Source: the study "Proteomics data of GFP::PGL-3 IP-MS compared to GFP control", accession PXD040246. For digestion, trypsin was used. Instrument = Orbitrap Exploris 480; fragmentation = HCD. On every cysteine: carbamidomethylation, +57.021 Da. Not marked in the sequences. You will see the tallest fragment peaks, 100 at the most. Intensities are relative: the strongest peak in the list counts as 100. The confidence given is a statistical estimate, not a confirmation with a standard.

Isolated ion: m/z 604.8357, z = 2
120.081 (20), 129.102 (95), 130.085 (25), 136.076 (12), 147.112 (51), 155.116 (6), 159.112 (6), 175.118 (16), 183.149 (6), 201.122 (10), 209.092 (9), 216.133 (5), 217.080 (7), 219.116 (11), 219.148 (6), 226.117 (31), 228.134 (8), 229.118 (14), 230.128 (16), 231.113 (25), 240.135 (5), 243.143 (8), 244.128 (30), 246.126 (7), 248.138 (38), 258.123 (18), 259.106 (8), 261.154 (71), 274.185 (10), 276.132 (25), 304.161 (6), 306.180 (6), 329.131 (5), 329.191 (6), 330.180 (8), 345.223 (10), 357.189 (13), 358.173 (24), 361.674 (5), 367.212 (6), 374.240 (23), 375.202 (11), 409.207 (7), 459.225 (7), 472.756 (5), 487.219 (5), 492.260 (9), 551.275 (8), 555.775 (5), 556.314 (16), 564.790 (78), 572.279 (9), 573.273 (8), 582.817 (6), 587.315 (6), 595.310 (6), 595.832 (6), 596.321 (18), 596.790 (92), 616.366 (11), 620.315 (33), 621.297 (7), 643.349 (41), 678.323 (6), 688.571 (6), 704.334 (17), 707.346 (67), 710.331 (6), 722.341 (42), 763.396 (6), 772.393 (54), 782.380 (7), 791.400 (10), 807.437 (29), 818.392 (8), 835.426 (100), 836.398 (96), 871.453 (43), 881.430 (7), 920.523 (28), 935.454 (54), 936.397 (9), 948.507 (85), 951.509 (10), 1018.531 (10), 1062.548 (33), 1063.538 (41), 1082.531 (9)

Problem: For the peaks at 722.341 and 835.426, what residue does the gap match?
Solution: The peaks are 113.085 apart, matching leucine or isoleucine (L/I) with residue mass 113.084.

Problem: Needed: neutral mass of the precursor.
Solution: 1207.657 Da, found by subtracting 1.00728 from the m/z and multiplying the difference by 2.

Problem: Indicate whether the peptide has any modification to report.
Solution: Nope.

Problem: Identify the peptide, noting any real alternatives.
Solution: TRYEATILNK
Estimated confidence: almost certain, 99%

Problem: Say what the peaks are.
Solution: 835.43 -> b7 | 129.10 -> y1-H2O | 948.51 -> b8 | 261.15 -> y2 | 147.11 -> y1 | 722.34 -> b6 | 1062.55 -> b9 | 244.13 -> y2-NH3 | 130.09 -> y1-NH3 | 374.24 -> y3 | 596.32 -> p-NH3^2 | 704.33 -> b6-H2O | 136.08 -> immonium Y | 951.51 -> y8 | 818.39 -> b7-NH3 | 243.14 -> y2-H2O | 409.21 -> b7-H2O^2 | 621.30 -> b5 | 595.83 -> p-H2O^2 | 361.67 -> b6^2

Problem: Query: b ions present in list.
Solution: b5, b6, b7, b8 and b9.

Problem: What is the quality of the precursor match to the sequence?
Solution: From the calculated m/z, 604.8353, an error of +0.6 ppm follows.